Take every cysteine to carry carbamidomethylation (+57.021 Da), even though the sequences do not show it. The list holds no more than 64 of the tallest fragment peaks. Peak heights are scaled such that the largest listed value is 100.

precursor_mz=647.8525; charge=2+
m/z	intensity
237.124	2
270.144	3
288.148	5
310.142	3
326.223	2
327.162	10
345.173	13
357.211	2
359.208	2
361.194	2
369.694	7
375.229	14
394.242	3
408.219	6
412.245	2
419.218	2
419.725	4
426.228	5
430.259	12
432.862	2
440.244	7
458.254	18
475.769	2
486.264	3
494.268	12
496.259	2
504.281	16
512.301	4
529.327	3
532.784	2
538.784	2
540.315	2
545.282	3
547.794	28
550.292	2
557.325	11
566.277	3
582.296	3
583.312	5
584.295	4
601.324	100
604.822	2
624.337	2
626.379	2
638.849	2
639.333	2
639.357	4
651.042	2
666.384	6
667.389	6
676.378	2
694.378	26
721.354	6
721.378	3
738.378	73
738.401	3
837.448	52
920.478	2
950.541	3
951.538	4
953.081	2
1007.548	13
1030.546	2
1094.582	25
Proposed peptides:
1) SLSGIVHPELSR | 50%
2) SLSGLVHPELSR | 50%
Measured neutral mass: 1293.690 Da
Fragment assignments, taking the likeliest candidate: 375.23 (y3) | 601.32 (y5) | 738.38 (y6) | 369.69 (y6²⁺) | 837.45 (y7) | 950.54 (y8) | 475.77 (y8²⁺) | 1007.55 (y9) | 1094.58 (y10) | 547.79 (y10²⁺) | 288.15 (b3) | 345.17 (b4) | 458.25 (b5) | 557.33 (b6) | 694.38 (b7) | 920.48 (b9) | 486.26 (y4-H2O) | 583.31 (y5-H2O) | 584.30 (y5-NH3) | 721.35 (y6-NH3) | 538.78 (y10-H2O²⁺) | 270.14 (b3-H2O) | 327.16 (b4-H2O) | 440.24 (b5-H2O) | 676.38 (b7-H2O) | 430.26 (a5) | 529.33 (a6) | 666.38 (a7) | 638.85 (prec-H2O²⁺) | 639.33 (prec-NH3²⁺) | 357.21 (internal-SGIV) | 951.54 (y8 isotope)

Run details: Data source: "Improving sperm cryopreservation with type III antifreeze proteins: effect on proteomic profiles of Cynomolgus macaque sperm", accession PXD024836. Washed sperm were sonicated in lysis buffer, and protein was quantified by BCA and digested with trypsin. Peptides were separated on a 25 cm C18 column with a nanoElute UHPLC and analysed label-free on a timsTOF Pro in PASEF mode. Conditions of this sample: organism: Macaca fascicularis; material: sperm. The proteins were cleaved with trypsin. Spectra from timsTOF Pro.